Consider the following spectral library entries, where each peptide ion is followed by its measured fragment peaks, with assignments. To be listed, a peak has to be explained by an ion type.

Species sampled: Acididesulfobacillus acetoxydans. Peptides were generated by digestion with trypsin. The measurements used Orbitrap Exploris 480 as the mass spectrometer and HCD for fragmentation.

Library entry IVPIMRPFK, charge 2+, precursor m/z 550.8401
<peaks>
120.082, 29 "imm(F)"
129.103, 118 "y1-H2O"
130.087, 36 "y1-NH3"
147.114, 62 "y1"
169.135, 25 "int(VP-CO)"
183.150, 183 "int(PI-CO)"
185.166, 473 "a2"
197.130, 16 "int(VP)"
211.145, 85 "int(PI)"
213.161, 126 "b2"
391.236, 22 "y3"
436.251, 18 "y7-NH3(2+)"
444.763, 1000 "y7(2+)"
494.294, 47 "y8(2+)"
498.287, 40 "int(PIMR)"
547.337, 33 "y4"
678.378, 305 "y5"
742.407, 33 "int(PIMRPF)"
774.431, 20 "y6-NH3"
791.466, 164 "y6"
888.518, 715 "y7"
</peaks>
Confidence: almost certain, 99%